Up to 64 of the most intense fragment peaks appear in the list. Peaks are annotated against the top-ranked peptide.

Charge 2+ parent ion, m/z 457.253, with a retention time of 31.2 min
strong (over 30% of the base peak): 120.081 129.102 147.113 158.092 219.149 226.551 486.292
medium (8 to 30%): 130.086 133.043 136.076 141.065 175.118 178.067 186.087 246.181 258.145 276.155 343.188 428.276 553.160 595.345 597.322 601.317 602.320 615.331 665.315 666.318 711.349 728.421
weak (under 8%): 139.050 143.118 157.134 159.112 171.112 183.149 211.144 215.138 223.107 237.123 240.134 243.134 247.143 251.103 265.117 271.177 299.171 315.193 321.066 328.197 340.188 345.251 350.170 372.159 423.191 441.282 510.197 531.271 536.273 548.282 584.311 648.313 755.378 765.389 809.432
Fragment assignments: y1 +K = 147.113; y2 +E = 276.155; y4 +PL = 486.292; y5 +E = 615.331; y6 +I = 728.421; b2 +NA = 186.087; b3 +I = 299.171; y1-H2O = 129.102; y1-NH3 = 130.086; y2-H2O = 258.145; y5-H2O = 597.322; a2 = 158.092; a3 = 271.177; int. IEP = 340.188
Possible sequences:
  NAIEPLEK: 99%
PTMs: none
Theoretical neutral mass: 912.4916 Da
Taxon: Fervidobacterium pennivorans

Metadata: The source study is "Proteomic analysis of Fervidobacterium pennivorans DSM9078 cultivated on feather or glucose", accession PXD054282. The biological material was derived from Fervidobacterium pennivorans DSM 9078. Recorded for this sample: strain: DSM 9078; genome: CP003260. Digestion protease: trypsin. Spectrometer: Orbitrap Exploris 480.